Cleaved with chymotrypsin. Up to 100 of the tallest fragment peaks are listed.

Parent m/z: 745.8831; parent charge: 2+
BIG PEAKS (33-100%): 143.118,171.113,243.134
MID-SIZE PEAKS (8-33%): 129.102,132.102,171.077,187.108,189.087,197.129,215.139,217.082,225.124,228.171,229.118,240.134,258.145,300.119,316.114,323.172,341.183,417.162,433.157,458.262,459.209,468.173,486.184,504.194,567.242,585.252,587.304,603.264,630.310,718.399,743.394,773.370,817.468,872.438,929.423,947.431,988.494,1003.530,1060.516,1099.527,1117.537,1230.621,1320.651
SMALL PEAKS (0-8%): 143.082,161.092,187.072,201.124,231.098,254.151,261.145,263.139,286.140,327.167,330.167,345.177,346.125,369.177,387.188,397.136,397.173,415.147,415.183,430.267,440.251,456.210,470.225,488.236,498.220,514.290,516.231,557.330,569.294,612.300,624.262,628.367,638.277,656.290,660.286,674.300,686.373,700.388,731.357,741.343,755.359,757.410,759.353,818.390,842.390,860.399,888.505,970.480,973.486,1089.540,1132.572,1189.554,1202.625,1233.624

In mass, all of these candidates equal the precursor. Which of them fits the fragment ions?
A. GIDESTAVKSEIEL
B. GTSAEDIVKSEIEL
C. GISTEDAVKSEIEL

Option C: GISTEDAVKSEIEL.

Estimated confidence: 0.99
Matched peaks: [(132.102, "y1 +L"), (261.145, "y2 +E"), (718.399, "y6"), (817.468, "y7 +V"), (888.505, "y8 +A"), (1003.530, "y9 +D"), (1132.572, "y10 +E"), (1233.624, "y11 +T"), (1320.651, "y12 +S"), (171.113, "b2 +GI"), (258.145, "b3 +S"), (488.236, "b5 +TE"), (603.264, "b6 +D"), (674.300, "b7 +A"), (773.370, "b8 +V"), (988.494, "b10 +KS"), (1117.537, "b11 +E"), (1230.621, "b12 +I"), (243.134, "y2-H2O"), (700.388, "y6-H2O"), (240.134, "b3-H2O"), (341.183, "b4-H2O"), (470.225, "b5-H2O"), (585.252, "b6-H2O"), (656.290, "b7-H2O"), (755.359, "b8-H2O"), (970.480, "b10-H2O"), (1099.527, "b11-H2O"), (143.118, "a2"), (1089.540, "a11"), (1202.625, "a12"), (161.092, "internal ST-CO"), (171.077, "internal ST-H2O"), (187.072, "internal DA"), (189.087, "internal ST"), (201.124, "internal IS"), (217.082, "internal SE"), (228.171, "internal VK"), (231.098, "internal TE"), (286.140, "internal DAV"), (316.114, "internal EDA"), (327.167, "internal KSE-H2O"), (330.167, "internal SEI"), (345.177, "internal KSE"), (346.125, "internal TED"), (415.183, "internal EDAV"), (417.162, "internal TEDA"), (433.157, "internal STED"), (458.262, "internal KSEI"), (459.209, "internal SEIE")]